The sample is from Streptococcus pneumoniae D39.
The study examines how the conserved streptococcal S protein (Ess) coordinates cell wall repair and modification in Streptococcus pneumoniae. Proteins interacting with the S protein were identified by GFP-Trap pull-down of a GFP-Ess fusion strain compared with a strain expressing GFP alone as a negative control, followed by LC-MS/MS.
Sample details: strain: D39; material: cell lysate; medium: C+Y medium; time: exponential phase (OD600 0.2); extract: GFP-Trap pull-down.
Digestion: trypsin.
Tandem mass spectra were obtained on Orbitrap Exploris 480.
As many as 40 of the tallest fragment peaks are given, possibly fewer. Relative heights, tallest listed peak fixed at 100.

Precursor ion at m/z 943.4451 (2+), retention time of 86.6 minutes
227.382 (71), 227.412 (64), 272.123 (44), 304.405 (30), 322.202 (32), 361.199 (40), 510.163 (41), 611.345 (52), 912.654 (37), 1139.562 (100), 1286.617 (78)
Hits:
1. AEAAEQFGDEQVHIWR: 90%
Calculated monoisotopic mass: 1884.8755 Da | Mass error: +0.1 ppm | Explained intensity: 53% | Bonds covered: 5 of 15
Ion assignments:
y9	1139.562
y10	1286.617
y4	611.345
b3	272.123
y2	361.199